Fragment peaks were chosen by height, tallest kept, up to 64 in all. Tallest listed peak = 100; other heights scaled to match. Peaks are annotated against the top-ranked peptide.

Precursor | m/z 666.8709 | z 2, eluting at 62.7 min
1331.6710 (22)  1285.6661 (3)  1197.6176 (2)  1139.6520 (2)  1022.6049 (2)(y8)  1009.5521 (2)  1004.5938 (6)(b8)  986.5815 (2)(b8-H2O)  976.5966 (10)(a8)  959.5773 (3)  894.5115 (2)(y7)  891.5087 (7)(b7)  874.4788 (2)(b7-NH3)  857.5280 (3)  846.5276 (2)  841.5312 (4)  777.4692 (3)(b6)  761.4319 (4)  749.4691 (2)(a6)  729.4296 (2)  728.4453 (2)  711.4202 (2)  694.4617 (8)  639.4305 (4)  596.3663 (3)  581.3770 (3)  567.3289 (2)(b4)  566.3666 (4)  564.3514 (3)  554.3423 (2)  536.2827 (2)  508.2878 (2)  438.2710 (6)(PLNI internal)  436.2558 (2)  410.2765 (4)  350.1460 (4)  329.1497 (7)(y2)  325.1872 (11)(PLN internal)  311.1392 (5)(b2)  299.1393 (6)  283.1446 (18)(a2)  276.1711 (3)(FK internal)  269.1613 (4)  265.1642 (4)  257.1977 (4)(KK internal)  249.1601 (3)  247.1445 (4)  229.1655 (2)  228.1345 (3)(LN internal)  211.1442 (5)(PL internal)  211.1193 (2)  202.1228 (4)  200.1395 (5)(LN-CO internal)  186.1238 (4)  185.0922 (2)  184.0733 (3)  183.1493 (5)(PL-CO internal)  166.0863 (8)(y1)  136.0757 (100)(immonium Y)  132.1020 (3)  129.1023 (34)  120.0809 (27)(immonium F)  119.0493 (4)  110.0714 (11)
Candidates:
  YFKKPLNIYF (99%)
Chemical formula: C69H97N13O14 | Monoisotopic mass: 1331.7278 Da | Explained intensity: 57% | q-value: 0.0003 | Protein match: V-type proton ATPase 116 kDa subunit a 1 (ATP6V0A1, Q93050) | Residues: 561-570 | Measured neutral mass: 1331.727 Da | Residues the ladder does not order: Y1-F2, P5-L6

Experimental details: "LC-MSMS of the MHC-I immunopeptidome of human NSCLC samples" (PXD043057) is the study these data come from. Sample origin: Homo sapiens. Experimental condition: material: lung tumor tissue; clinical group: non-small cell lung carcinoma; extract: MHC class I immunoprecipitation (W6/32), eluted peptides. Protease digestion: not performed. Instrument: orbitrap.